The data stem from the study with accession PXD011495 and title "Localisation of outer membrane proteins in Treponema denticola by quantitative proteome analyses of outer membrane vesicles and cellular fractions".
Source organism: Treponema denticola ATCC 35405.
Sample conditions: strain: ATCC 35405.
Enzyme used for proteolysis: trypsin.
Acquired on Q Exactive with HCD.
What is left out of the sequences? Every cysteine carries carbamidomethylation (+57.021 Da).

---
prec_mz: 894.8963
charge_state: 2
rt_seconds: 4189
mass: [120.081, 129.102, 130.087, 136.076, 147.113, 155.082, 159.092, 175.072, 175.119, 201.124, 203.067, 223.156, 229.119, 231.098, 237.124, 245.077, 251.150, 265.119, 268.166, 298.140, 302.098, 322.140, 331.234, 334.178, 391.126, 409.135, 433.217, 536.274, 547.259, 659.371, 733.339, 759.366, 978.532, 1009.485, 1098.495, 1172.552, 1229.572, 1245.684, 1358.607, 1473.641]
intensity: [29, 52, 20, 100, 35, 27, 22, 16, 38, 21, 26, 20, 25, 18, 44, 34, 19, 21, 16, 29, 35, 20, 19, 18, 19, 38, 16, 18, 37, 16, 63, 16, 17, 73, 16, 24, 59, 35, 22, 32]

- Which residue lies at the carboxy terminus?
  Arginine (R)

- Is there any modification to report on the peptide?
  No, none to report.

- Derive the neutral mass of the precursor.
  Using (m/z − 1.00728) × 2, the mass is 1787.778 Da.

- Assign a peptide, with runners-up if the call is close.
  DSIDEGYIYWNNSGR [99%]

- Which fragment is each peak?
  136.076 immonium Y, 159.092 immonium W, 175.072 a2, 175.119 y1, 201.124 internal SI, 203.067 b2, 229.119 internal ID, 245.077 internal DE, 298.140 b3-H2O, 302.098 internal DEG, 334.178 internal GYI, 433.217 y4, 547.259 y5, 733.339 y6, 1009.485 y8, 1172.552 y9, 1229.572 y10, 1358.607 y11, 1473.641 y12

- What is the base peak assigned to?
  The peak at m/z 136.076 comes from immonium Y, that is, the immonium ion of tyrosine.

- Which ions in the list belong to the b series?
  b2.

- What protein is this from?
  Conserved domain protein (TDE_2182, Q73KN5), residues 641 to 655.

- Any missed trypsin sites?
  Missed cleavages: none.